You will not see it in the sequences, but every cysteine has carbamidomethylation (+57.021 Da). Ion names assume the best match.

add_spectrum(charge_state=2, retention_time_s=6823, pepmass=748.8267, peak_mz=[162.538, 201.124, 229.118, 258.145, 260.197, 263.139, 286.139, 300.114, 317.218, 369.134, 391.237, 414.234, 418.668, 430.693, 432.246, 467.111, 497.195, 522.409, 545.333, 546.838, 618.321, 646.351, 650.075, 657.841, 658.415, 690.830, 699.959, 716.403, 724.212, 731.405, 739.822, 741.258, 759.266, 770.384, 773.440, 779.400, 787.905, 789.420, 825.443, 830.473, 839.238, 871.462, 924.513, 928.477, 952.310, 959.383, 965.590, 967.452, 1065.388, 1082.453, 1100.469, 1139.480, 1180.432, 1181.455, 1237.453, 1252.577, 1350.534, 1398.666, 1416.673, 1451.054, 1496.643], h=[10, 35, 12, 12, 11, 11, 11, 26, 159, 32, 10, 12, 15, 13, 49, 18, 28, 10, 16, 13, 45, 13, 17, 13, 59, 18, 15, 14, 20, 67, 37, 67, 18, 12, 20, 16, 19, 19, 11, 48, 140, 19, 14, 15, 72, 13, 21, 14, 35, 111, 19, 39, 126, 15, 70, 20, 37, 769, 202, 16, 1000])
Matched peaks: 260.197: y2, 286.139: internal IDG, 317.218: y3, 414.234: y4-H2O, 432.246: y4, 545.333: y5, 658.415: y6, 724.212: b5, 739.822: precursor-H2O^2, 741.258: b6-H3PO4, 773.440: y7, 839.238: b6, 1082.453: b9-H3PO4, 1139.480: b10-H3PO4, 1180.432: b9, 1237.453: b10, 1350.534: b11, 1496.643: precursor
Proposed peptides:
1. S[+79.9663]QY[+79.9663]GKDLIDGLK: weak
2. S[+79.9663]QY[+79.9663]GKDLIGDLK: very weak
Two adjacent residues could be the other way round.
Neutral mass: 1495.639 Da

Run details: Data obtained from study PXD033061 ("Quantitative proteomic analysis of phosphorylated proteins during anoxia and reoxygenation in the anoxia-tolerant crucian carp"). Organism: Carassius carassius. Recorded for this sample: material: brain; extract: phosphopeptides (TiO2 enrichment). Proteins were proteolysed with trypsin. Instrument of acquisition: Q Exactive.